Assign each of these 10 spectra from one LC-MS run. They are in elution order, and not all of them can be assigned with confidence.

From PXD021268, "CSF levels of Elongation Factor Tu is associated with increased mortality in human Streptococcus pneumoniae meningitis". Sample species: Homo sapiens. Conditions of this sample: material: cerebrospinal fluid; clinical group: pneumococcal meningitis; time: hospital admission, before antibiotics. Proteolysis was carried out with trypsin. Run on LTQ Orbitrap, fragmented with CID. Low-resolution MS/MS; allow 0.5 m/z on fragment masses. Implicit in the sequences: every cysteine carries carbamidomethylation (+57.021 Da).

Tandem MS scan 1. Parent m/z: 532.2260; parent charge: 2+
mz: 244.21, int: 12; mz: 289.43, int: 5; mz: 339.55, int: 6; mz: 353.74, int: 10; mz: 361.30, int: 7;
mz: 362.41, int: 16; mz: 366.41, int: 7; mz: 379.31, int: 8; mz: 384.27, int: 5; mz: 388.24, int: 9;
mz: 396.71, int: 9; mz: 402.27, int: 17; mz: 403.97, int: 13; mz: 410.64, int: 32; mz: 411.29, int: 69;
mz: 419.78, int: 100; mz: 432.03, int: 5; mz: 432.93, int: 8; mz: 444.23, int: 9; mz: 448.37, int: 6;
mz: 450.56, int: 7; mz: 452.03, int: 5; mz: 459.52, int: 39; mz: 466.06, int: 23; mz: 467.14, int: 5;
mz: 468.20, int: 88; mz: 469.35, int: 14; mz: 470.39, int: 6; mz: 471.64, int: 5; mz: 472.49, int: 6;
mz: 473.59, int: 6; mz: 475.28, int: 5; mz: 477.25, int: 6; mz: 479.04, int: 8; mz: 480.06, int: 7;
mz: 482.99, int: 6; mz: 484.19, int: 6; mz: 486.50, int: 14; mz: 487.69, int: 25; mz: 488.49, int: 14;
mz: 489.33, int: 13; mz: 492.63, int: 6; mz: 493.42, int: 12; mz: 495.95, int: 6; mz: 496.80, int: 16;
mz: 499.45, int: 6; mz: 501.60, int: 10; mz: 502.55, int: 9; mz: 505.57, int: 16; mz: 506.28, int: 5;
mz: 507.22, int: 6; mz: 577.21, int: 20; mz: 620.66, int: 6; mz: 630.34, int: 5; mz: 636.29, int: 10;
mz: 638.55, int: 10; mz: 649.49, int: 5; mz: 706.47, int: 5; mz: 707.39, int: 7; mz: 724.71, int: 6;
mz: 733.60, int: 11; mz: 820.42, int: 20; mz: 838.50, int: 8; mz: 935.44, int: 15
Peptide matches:
- APAVAEENPK, carrying a calcium ion in place of two protons (+37.947 Da) at an undetermined site: 0.90
Fragment assignments: [(244.21, "y2 +PK"), (448.37, "y8^2+"), (496.80, "y9^2+ +P"), (577.21, "b6"), (706.47, "b7 +E"), (820.42, "b8 +N"), (636.29, "y5-18"), (707.39, "y6-18")]

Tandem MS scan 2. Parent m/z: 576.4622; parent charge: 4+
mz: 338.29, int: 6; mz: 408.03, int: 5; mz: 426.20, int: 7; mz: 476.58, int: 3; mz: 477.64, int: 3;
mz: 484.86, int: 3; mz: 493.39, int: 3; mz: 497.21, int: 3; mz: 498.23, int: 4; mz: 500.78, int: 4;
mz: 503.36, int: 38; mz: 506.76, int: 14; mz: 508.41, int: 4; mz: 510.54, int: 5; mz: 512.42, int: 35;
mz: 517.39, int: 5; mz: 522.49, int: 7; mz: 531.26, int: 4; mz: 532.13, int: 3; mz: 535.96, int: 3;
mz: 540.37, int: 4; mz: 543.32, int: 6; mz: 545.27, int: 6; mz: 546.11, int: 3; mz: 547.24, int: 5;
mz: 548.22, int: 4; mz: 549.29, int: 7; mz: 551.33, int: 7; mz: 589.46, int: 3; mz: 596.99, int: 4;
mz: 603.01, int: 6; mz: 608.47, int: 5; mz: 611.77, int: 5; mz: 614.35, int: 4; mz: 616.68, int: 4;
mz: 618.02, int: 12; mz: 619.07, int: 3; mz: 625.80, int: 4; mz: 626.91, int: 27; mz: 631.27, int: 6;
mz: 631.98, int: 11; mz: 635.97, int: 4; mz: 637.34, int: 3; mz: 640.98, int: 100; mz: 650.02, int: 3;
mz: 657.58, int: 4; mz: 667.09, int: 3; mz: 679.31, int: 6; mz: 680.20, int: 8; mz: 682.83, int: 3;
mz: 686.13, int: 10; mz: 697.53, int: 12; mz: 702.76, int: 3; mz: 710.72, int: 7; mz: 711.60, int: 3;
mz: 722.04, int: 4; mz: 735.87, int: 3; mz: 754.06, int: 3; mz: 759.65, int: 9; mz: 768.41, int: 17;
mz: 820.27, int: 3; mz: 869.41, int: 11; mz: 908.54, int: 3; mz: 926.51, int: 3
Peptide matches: no reliable match

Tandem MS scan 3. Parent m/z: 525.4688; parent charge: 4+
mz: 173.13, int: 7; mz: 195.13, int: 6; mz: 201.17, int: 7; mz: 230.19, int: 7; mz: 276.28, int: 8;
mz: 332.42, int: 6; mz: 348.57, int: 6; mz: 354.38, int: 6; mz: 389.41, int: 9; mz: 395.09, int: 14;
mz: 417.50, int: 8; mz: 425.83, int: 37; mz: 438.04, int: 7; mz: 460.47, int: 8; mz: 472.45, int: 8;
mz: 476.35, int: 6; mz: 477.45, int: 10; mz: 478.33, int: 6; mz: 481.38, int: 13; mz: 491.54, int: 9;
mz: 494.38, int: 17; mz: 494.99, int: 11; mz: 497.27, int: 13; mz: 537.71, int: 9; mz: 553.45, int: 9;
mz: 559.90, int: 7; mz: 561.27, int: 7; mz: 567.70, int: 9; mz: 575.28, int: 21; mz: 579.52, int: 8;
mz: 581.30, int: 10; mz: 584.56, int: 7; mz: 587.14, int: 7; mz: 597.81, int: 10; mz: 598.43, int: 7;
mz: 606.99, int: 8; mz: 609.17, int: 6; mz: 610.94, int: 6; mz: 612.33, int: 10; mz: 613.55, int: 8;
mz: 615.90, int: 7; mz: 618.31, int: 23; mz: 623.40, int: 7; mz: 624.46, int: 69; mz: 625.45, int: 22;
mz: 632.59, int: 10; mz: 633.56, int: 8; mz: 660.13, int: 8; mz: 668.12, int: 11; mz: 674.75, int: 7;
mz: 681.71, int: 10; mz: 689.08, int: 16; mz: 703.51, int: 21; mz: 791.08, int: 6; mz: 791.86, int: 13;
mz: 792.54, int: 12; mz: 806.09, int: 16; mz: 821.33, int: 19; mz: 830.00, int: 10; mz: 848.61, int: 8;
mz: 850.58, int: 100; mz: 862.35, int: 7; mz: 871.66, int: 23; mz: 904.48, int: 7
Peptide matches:
- TQPNLDNCPFHDQPHLK with a calcium ion in place of two protons (+37.947 Da) (unlocalised): 0.40
Fragment assignments: [(494.38, "y4"), (559.90, "y9^2+"), (830.00, "y13^2+"), (230.19, "b2 +TQ"), (821.33, "b7"), (491.54, "b8^2+ +C"), (681.71, "b11^2+ +PFH"), (476.35, "y4-18")]

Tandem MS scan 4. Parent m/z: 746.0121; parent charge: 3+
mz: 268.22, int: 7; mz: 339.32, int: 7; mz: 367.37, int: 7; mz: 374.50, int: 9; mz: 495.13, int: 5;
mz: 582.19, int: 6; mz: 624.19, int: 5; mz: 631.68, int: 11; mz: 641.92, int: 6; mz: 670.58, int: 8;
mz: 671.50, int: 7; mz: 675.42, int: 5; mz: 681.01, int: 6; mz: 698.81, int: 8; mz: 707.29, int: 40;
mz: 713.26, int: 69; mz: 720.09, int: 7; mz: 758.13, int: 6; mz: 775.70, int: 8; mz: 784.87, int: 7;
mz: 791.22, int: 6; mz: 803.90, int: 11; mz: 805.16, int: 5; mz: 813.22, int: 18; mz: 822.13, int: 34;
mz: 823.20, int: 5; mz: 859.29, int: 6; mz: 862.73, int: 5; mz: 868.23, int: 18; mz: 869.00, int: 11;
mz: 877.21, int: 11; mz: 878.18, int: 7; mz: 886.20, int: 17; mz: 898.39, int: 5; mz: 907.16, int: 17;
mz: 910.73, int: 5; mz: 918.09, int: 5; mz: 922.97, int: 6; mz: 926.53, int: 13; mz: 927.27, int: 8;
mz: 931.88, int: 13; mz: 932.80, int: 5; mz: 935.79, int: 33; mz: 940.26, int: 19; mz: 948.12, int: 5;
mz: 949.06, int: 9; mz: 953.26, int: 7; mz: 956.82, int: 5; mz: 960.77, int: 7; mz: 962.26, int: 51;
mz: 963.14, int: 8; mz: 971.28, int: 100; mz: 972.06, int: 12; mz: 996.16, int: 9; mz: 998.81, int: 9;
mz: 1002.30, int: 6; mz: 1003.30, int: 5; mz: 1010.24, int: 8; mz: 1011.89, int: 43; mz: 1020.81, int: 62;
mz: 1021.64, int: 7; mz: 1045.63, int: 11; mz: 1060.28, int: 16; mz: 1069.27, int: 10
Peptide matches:
- VPVAVQGEDTVQSLTQGDGVAK, carrying a calcium ion in place of two protons (+37.947 Da) at an undetermined site: 0.90
Fragment assignments: [(813.22, "y8"), (822.13, "y16^2+"), (886.20, "y17^2+ +Q"), (935.79, "y18^2+ +V"), (971.28, "y19^2+ +A"), (1020.81, "y20^2+ +V"), (1069.27, "y21^2+ +P"), (931.88, "b18^2+"), (1045.63, "b21^2+ +GVA"), (268.22, "a3"), (926.53, "y9 or y18-18^2+"), (996.16, "b10 or y10-17")]

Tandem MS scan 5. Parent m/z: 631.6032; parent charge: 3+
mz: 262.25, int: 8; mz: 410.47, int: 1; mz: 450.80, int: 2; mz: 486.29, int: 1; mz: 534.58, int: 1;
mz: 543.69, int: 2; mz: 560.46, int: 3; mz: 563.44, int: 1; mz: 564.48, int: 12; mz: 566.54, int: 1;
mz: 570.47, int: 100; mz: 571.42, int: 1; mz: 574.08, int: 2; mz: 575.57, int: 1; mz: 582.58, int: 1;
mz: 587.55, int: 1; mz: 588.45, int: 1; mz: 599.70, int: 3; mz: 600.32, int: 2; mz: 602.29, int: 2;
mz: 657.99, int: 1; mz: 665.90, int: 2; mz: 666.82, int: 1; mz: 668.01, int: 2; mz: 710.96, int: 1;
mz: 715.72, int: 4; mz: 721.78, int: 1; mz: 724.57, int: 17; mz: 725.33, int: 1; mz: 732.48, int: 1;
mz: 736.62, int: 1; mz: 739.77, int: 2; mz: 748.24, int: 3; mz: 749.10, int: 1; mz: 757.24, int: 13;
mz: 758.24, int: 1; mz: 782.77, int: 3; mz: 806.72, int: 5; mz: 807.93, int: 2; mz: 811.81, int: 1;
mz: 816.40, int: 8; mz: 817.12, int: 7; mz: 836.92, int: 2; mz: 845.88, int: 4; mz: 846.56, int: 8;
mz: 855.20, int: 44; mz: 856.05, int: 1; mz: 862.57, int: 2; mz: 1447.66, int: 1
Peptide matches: unknown

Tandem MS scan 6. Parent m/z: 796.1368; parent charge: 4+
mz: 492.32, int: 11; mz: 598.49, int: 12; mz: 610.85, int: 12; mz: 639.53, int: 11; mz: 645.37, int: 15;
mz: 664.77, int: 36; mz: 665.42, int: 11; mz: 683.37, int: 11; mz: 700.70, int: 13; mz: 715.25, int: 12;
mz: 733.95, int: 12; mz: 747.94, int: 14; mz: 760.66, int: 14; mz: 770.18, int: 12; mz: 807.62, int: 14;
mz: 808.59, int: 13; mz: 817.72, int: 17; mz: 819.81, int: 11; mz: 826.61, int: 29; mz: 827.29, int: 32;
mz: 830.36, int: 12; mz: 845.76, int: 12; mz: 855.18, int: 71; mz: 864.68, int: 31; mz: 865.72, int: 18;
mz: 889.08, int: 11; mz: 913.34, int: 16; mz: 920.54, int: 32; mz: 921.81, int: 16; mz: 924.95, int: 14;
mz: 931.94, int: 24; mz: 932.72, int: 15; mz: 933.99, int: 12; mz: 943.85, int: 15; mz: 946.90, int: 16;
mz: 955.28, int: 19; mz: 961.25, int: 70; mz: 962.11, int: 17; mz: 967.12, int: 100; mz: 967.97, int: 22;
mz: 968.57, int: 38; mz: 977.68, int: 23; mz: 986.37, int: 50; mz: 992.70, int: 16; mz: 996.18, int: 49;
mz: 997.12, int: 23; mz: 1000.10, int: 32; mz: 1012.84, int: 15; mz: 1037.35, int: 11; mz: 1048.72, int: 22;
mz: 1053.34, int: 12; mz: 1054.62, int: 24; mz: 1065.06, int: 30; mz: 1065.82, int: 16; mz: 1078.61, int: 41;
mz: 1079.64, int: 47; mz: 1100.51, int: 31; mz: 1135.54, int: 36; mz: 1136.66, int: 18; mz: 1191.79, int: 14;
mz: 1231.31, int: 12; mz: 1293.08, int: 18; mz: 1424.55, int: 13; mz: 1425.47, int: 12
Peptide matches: none found

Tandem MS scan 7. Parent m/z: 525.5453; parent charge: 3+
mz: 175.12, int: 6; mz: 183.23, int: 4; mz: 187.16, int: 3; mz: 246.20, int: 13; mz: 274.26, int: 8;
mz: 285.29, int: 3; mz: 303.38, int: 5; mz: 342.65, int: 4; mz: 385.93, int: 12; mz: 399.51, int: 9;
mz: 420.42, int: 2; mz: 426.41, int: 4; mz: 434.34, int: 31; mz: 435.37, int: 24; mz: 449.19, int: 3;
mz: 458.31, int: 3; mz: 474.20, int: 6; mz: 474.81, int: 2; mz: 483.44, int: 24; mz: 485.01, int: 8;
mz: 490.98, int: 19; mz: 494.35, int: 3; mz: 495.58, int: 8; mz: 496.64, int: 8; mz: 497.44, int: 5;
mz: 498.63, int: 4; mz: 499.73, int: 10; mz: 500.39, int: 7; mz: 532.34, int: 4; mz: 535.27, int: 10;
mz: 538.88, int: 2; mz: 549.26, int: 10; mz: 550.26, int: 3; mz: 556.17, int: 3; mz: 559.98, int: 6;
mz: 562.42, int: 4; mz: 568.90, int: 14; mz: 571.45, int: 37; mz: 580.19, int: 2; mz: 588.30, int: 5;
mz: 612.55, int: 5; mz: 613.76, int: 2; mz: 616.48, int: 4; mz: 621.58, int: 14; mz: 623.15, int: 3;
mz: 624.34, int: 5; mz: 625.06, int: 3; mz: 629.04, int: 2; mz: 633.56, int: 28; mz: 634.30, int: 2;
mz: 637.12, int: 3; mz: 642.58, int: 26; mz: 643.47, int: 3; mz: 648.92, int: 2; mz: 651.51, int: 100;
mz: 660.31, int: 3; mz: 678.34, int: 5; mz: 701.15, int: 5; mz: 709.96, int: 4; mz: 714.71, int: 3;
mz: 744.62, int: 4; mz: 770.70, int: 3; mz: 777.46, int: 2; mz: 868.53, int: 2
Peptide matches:
- SWFEPLVEDMQR + a calcium ion in place of two protons (+37.947 Da) (site open): 0.90
Fragment assignments: [(175.12, "y1 +R"), (303.38, "y2 +Q"), (434.34, "y3 +M"), (549.26, "y4 +D"), (678.34, "y5 +E"), (777.46, "y6 +V"), (494.35, "y8^2+ +PL"), (651.51, "y10^2+ +FE(+37.95)"), (274.26, "b2 +SW"), (588.30, "b4 +FE(+37.95)"), (571.45, "b9^2+"), (285.29, "y2-18"), (532.34, "y4-17"), (568.90, "y9-18^2+"), (642.58, "y10-18^2+"), (246.20, "a2"), (550.26, "y4 13C")]

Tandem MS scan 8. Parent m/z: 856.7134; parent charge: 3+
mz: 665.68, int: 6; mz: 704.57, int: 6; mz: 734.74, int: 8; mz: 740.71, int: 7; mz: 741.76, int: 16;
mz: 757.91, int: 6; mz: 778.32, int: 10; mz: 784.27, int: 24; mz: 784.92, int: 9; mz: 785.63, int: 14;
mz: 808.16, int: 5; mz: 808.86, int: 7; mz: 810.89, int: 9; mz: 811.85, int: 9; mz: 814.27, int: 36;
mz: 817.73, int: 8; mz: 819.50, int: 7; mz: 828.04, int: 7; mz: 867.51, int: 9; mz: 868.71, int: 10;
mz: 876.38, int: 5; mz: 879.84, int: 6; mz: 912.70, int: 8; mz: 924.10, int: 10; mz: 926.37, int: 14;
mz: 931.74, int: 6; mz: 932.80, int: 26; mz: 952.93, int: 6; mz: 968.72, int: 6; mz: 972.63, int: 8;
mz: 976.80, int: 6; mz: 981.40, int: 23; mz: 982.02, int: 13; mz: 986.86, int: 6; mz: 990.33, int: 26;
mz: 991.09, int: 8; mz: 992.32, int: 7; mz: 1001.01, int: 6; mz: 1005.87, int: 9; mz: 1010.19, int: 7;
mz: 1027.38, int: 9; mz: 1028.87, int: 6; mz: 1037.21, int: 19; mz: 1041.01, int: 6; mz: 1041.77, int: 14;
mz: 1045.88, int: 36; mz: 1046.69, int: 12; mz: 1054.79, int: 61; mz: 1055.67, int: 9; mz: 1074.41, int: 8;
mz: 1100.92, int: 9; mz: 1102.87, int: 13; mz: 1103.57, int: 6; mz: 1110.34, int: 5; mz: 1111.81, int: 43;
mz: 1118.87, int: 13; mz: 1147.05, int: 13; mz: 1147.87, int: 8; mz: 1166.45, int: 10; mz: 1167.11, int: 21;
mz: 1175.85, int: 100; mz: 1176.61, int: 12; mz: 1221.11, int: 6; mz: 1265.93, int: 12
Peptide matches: unidentified

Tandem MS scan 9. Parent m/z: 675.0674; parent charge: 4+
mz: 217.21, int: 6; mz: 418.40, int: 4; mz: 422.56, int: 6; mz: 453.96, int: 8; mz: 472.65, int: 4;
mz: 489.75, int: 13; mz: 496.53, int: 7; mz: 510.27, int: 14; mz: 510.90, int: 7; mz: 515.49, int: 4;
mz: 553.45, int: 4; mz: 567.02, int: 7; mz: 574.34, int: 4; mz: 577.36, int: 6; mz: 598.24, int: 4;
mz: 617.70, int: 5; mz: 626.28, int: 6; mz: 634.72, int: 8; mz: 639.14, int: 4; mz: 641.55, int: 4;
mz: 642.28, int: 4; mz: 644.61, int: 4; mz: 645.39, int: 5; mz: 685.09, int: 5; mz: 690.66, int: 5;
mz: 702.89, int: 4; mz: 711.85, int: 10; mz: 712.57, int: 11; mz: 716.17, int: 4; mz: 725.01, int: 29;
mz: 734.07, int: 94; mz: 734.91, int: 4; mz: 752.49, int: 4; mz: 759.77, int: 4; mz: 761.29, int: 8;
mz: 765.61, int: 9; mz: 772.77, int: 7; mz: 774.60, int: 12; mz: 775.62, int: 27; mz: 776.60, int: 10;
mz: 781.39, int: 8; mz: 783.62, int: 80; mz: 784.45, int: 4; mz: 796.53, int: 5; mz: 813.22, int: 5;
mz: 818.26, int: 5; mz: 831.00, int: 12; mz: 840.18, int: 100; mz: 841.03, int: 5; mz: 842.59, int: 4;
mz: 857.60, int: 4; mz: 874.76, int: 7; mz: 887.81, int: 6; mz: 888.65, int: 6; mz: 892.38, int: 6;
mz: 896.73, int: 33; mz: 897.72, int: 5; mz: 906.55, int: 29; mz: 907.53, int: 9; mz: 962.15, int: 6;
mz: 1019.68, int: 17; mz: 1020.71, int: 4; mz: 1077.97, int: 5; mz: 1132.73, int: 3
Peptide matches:
- FNRPFLMIIVPTDTQNIFFMSK plus a calcium ion in place of two protons (+37.947 Da), site not determined: 0.90
Fragment assignments: [(734.07, "y12^2+"), (783.62, "y13^2+ +V"), (840.18, "y14^2+ +I"), (896.73, "y15^2+ +I"), (962.15, "y16^2+ +M"), (418.40, "b3 +FNR"), (515.49, "b4 +P"), (775.62, "b6 +FL"), (453.96, "b7^2+ +M"), (1019.68, "b8 +I"), (510.27, "b8^2+"), (1132.73, "b9 +I"), (842.59, "b14^2+"), (217.21, "y2-17"), (725.01, "y12-18^2+"), (774.60, "y13-18^2+"), (831.00, "y14-18^2+"), (906.55, "b7 or b15^2+"), (776.60, "b6 13C"), (1020.71, "b8 13C")]

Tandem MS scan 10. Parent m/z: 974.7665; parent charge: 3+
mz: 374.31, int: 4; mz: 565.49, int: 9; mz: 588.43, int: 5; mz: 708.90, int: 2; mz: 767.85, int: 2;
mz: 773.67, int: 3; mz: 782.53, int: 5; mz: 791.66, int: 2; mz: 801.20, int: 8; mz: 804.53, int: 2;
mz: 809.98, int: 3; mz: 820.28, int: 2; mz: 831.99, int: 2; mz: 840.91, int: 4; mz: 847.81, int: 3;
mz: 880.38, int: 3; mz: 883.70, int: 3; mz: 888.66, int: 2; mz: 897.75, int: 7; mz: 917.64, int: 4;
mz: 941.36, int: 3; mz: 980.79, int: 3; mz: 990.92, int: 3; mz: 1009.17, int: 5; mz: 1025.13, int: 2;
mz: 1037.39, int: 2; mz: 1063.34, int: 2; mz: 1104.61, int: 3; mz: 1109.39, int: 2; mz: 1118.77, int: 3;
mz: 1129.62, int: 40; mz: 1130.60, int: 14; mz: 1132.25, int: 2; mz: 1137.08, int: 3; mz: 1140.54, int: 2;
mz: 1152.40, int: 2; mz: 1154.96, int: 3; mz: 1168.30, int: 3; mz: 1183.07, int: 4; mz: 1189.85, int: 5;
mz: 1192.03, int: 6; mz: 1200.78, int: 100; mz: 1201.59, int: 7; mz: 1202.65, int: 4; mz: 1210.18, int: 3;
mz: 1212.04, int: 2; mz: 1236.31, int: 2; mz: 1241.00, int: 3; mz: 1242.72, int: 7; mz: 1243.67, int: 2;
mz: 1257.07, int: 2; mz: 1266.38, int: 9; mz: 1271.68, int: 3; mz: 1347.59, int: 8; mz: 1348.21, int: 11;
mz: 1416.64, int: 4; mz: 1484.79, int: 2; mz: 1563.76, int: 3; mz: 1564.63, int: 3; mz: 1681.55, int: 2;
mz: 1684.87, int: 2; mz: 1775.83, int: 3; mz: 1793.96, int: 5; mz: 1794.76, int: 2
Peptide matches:
- EVYMPSSIFQDDFVIPDISEPGTWK with a sodium ion in place of a proton (+21.982 Da); the site is not settled: 0.40
Fragment assignments: [(588.43, "y5"), (804.53, "y7 +SE"), (917.64, "y8 +I"), (1129.62, "y10 +PD"), (565.49, "y10^2+"), (1242.72, "y11 +I"), (1200.78, "y21^2+"), (1266.38, "y22^2+ +M"), (1347.59, "y23^2+ +Y"), (1793.96, "b15"), (1168.30, "b20^2+"), (374.31, "b3-18"), (1416.64, "b12-18"), (708.90, "b12-18^2+"), (1563.76, "b13-18"), (782.53, "b13-18^2+"), (831.99, "b14-18^2+"), (1130.60, "y10 13C"), (1243.67, "y11 13C")]